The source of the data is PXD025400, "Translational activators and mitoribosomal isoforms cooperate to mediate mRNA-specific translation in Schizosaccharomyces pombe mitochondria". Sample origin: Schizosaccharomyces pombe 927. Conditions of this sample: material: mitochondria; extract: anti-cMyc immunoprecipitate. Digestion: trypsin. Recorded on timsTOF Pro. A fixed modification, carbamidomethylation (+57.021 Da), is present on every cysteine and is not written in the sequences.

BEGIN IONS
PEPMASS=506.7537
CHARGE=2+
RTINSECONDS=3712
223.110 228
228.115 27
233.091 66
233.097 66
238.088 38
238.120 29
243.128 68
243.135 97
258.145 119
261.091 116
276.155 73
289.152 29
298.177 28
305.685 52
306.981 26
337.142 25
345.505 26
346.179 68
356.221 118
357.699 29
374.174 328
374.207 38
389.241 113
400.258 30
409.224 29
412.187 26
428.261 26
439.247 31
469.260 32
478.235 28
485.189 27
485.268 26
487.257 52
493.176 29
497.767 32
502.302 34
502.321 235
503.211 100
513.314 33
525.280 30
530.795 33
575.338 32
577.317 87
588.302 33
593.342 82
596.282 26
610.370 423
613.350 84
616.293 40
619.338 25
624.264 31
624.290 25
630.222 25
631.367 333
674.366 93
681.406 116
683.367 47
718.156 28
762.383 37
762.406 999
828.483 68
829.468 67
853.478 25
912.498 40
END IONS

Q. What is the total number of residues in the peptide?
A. The peptide is 8 residues long.

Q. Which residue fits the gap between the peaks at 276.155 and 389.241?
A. The residue matching the gap of 113.086 is leucine or isoleucine (L/I), residue mass 113.084.

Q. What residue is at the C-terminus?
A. Lysine, K.

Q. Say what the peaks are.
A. 276.155: y2+ +EK | 389.241: y3+ +L | 502.321: y4+ +I | 631.367: y5+ +E | 762.406: y6+ +M | 624.264: b5+ | 258.145: y2-H2O+ | 613.350: y5-H2O+ | 233.091: b2-H2O+ | 493.176: b4-H2O+ | 223.110: a2+ | 233.097: internal ME-CO | 243.135: internal EI | 261.091: internal ME | 374.174: internal MEI | 487.257: internal MEIL

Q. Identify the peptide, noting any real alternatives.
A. SYMEILEK
Probability correct: 0.99

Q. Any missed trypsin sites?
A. It has none.

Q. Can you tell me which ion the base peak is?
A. The signal at m/z 762.406 corresponds to y6+, namely the last 6 residues (MEILEK), charge 1+.

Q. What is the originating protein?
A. Universal stress protein A family protein C25B2.10 (SPBC25B2.10, O74782), residues 297 to 304.

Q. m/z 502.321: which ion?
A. Peak at m/z 502.321, assigned y4+: the last 4 residues (ILEK), charge 1+.